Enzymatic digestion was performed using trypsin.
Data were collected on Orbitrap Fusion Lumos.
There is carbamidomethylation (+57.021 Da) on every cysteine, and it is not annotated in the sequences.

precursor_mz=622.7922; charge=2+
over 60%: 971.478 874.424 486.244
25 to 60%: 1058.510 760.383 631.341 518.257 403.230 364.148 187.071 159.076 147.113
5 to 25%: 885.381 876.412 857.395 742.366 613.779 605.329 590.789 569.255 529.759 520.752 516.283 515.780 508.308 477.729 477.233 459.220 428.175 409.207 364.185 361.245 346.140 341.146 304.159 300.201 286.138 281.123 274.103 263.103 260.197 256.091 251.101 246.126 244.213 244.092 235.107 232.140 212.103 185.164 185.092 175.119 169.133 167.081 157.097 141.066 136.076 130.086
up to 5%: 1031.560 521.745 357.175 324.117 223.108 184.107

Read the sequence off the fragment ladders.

The precursor sits at m/z 622.7922 with charge 2+, so the neutral mass is 1243.570 Da.

For the y series, read from the C-terminus and start from water plus a proton (19.018):
y1 175.119: +156.101 = R
y2 304.159: +129.040 = E
y3 403.230: +99.071 = V
y4 518.257: +115.027 = D
y5 631.341: +113.084 = L/I
y6 760.383: +129.042 = E
y7 874.424: +114.041 = N
y8 971.478: +97.054 = P
y9 1058.510: +87.032 = S
Going from the last y ion to the whole peptide (MH+): 186.07 = possibly W, or A + D, or E + G (order not shown)

b series, N-terminal residue first, counted from a proton (1.007):
b ion 187.071: +186.064 = possibly W, or A + D, or E + G (order not shown)
b ion 274.103: +87.032 = S

Reading, N- to C-terminus: [186.064]SPNELDVER (unresolved stretches are given as masses). Read L as L or I.

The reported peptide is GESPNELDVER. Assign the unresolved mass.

186.064 Da is GE, whose residues add up to 186.064.
The peptide's calculated mass is 1243.568 Da.

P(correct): 0.99
Peaks accounted for: {"175.119": "y1", "304.159": "y2", "403.230": "y3", "518.257": "y4", "631.341": "y5", "760.383": "y6", "874.424": "y7", "971.478": "y8", "486.244": "y8++", "1058.510": "y9", "529.759": "y9++", "187.071": "b2", "274.103": "b3", "742.366": "y6-H2O", "857.395": "y7-NH3", "477.233": "y8-H2O++", "477.729": "y8-NH3++", "520.752": "y9-H2O++", "256.091": "b3-H2O", "159.076": "a2", "157.097": "internal-SP-CO", "167.081": "internal-SP-H2O", "184.107": "internal-PN-CO", "185.092": "internal-SP", "212.103": "internal-PN", "244.092": "internal-NE", "341.146": "internal-PNE", "357.175": "internal-NEL", "428.175": "internal-ESPN", "569.255": "internal-PNELD"}